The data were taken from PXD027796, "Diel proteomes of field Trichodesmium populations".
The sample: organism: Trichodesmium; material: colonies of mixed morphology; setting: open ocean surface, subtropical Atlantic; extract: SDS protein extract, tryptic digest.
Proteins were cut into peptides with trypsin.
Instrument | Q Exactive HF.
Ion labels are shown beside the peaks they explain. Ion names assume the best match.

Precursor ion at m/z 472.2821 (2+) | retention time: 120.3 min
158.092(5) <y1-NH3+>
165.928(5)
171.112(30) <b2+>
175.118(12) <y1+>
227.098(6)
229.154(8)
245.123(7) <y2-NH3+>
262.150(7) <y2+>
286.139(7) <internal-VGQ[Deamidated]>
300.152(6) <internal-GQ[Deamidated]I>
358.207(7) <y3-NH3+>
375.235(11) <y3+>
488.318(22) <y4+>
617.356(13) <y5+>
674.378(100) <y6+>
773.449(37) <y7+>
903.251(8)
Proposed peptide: GLVGQ[Deamidated]IISR
Est. probability: 0.99
Elemental formula: C41H74N12O13
Theoretical neutral mass: 942.5498 Da
Intensity explained: 91%
Precursor neutral mass: 942.550 Da
Order not fixed by the main ion series: G1-L2